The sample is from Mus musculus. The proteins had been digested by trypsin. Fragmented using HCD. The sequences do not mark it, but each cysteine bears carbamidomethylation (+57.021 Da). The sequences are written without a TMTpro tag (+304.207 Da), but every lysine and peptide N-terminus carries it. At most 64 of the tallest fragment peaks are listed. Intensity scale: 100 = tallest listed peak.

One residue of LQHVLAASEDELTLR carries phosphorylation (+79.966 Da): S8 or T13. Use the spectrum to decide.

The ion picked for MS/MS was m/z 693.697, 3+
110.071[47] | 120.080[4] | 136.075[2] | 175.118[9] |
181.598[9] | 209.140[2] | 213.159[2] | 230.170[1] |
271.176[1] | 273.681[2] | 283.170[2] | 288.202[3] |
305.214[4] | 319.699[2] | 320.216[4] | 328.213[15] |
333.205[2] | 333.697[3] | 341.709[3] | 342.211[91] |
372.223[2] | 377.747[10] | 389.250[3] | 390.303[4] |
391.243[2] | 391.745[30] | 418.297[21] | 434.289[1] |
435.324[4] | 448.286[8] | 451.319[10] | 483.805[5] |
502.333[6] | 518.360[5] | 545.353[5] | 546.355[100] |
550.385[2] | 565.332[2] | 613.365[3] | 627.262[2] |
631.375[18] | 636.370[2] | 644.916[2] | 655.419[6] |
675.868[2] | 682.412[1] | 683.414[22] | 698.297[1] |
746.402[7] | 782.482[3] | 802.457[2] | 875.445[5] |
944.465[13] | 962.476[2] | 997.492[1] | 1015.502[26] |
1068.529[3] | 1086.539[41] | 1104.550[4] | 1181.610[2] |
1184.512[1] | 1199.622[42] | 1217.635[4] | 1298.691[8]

y4 at 502.333, y5 at 631.375 and y6 at 746.402: consistent with S8, not with T13. The modified site is S8, giving LQHVLAAS[Phospho]EDELTLR.

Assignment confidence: confident, 99%
Interpreted peaks:
546.355 → b2
342.211 → b3++
110.071 → imm(H)
1199.622 → y11-H3PO4
1086.539 → y10-H3PO4
391.745 → b4++
1015.502 → y9-H3PO4
683.414 → b3
418.297 → b1
631.375 → y5
944.465 → y8-H3PO4
175.118 → y1
448.286 → b5++
1298.691 → y12-H3PO4
746.402 → y6
502.333 → y4
655.419 → a3
875.445 → y7
483.805 → b6++
518.360 → a2
390.303 → a1
305.214 → cleaved tag
389.250 → y3
333.697 → b3-NH3++
782.482 → b4
613.365 → y5-H2O
288.202 → y2
675.868 → b10-H3PO4++
333.205 → b3-H2O++
213.159 → int(VL)
372.223 → y3-NH3
271.176 → y2-NH3
1184.512 → y10